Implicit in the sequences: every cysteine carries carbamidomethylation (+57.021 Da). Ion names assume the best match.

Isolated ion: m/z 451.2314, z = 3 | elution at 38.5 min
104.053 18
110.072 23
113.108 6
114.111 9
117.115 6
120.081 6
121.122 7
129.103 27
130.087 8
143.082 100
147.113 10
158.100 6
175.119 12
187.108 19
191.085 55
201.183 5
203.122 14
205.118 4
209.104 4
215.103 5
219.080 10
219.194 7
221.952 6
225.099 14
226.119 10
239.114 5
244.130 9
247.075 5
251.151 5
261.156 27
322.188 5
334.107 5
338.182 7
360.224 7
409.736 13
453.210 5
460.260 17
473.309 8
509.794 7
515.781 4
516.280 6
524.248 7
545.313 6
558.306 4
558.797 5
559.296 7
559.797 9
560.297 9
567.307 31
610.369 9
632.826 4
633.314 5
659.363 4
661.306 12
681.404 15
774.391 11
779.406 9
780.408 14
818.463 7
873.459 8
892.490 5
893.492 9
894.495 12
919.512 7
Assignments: {"147.113": "y1 +K", "261.156": "y2 +N", "360.224": "y3 +V", "473.309": "y4 +L", "610.369": "y5 +H", "681.404": "y6 +A", "818.463": "y7 +H", "409.736": "y7++", "919.512": "y8 +T", "460.260": "y8++", "509.794": "y9++ +V", "567.307": "y10++ +D", "632.826": "y11++ +M", "219.080": "b2 +SM", "334.107": "b3 +D", "129.103": "y1-H2O", "130.087": "y1-NH3", "244.130": "y2-NH3", "558.306": "y10-H2O++", "558.797": "y10-NH3++", "191.085": "a2", "187.108": "internal DV-CO", "209.104": "internal HA", "215.103": "internal DV", "239.114": "internal TH", "247.075": "internal MD", "251.151": "internal HL", "322.188": "internal AHL", "338.182": "internal VTH", "453.210": "internal DVTH", "104.053": "M immonium", "110.072": "H immonium"}
Top candidate: SMDVTHAHLVNK - 99%
PTMs: none
Calculated mass: 1350.6714 Da
Precursor mass error: +0.7 ppm
Cleavages seen: 11 of 11
Protein: Glycine N-acyltransferase (GLYAT, Q6IB77)
Species: Homo sapiens

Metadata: Biological source: Homo sapiens. Recorded for this sample: material: kidney tissue; method: LC-MS/MS, Q Exactive HF. Fragmentation was done with HCD.